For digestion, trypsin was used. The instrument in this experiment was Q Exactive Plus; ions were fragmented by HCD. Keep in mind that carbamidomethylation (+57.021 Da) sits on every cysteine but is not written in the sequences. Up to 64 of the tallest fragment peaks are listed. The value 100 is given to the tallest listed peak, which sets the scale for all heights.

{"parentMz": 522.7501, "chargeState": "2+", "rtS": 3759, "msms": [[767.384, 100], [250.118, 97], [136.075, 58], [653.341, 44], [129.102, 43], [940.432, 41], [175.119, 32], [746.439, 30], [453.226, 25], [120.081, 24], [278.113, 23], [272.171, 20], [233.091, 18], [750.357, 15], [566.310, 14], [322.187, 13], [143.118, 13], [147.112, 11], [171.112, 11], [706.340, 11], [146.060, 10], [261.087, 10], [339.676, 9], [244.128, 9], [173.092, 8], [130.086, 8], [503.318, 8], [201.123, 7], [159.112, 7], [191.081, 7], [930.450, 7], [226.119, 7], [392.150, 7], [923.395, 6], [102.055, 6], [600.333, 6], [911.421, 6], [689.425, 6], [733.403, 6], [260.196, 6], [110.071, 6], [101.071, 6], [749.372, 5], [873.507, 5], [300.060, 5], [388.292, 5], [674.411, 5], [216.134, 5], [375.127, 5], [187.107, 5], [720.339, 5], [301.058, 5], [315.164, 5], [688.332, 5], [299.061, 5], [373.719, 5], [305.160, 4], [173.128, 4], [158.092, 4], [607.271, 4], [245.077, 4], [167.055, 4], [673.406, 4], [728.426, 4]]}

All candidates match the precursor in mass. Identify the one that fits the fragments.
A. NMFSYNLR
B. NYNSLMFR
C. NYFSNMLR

NYNSLMFR, option B. The counts of b and y ions that match are 2 for A, 8 for B and 4 for C.

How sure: confident, 99%
Ion assignments: 175.12 is y1, 322.19 is y2, 453.23 is y3, 566.31 is y4, 653.34 is y5, 767.38 is y6, 930.45 is y7, 278.11 is b2, 158.09 is y1-NH3, 305.16 is y2-NH3, 749.37 is y6-H2O, 750.36 is y6-NH3, 261.09 is b2-NH3, 375.13 is b3-NH3, 250.12 is a2, 173.13 is internal SL-CO, 201.12 is internal SL, 315.16 is internal NSL, 120.08 is imm(F), 136.08 is imm(Y)